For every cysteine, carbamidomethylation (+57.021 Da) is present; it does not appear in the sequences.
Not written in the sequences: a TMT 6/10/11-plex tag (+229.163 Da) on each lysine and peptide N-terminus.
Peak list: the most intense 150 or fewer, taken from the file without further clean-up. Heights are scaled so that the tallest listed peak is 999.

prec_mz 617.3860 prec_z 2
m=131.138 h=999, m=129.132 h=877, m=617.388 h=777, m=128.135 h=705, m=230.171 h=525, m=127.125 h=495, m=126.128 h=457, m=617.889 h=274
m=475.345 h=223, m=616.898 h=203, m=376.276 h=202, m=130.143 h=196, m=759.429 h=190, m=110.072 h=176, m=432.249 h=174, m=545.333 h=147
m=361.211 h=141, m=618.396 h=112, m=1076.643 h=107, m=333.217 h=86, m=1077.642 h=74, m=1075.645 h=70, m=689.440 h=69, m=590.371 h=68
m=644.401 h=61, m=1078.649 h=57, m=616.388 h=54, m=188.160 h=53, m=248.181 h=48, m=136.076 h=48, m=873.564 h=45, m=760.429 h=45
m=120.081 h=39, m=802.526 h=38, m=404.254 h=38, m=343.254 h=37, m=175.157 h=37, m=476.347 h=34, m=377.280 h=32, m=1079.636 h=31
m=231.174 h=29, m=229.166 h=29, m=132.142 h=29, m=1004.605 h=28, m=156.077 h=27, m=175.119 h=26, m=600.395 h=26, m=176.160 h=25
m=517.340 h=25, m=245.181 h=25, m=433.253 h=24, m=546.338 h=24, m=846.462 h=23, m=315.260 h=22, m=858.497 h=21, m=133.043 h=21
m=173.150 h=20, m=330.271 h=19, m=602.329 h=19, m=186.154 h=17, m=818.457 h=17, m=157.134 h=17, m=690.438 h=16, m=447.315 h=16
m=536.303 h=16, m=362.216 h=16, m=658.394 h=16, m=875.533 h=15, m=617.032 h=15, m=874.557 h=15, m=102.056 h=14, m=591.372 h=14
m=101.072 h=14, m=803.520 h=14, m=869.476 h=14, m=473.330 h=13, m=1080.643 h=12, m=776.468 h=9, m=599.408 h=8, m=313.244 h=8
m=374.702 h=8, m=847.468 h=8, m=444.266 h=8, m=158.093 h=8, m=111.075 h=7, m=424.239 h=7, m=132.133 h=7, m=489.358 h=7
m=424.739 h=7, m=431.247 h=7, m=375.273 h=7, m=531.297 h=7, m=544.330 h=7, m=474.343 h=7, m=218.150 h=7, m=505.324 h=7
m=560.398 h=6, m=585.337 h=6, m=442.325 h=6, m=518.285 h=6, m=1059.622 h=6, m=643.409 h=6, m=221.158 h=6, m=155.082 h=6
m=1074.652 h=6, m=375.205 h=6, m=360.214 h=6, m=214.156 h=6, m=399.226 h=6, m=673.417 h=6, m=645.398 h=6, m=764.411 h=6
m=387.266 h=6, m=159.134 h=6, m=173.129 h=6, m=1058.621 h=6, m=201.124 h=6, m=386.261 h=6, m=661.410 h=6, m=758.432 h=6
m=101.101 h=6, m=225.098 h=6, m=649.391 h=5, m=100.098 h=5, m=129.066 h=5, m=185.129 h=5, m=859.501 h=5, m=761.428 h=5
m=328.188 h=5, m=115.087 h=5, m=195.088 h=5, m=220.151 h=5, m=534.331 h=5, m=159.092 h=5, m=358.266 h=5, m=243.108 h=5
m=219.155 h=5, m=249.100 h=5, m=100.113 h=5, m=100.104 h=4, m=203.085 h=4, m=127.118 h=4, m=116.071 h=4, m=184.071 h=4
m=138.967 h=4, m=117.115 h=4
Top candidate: MVIADVK
Conf.: high
Also possible: none close
Chemical formula: C50[13C]8H102N10[15N]2O14S
Theoretical neutral mass: 1232.7568 Da
Matched intensity: 73%
Protein: C2H2-type domain-containing protein (ZNF277, A0ABI7WJ47)
Protein positions: 85-91
Protein's organism: Felis catus
Observed mass: 1232.757 Da
Residues the ladder does not order: V2-I3
Interpreted peaks:
- 126.128: reporter ion
- 127.125: reporter ion
- 128.135: reporter ion
- 129.132: reporter ion
- 130.143: reporter ion
- 131.138: reporter ion
- 132.142: reporter ion M+1
- 230.171: tag ion
- 231.174: tag ion M+1
- 333.217: a1
- 358.266: y1-H2O
- 361.211: b1
- 362.216: b1 M+1
- 376.276: y1
- 377.280: y1 M+1
- 399.226: internal VIAD
- 475.345: y2
- 476.347: y2 M+1
- 590.371: y3
- 591.372: y3 M+1
- 617.388: parent++
- 617.889: parent++ M+1
- 618.396: parent++ M+2
- 644.401: b4
- 661.410: y4
- 759.429: b5
- 760.429: b5 M+1
- 761.428: b5 M+2
- 858.497: b6
- 859.501: b6 M+1
- 873.564: y6

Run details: Source species: Felis catus. Protease for the digest: trypsin. MS/MS acquired on Q Exactive.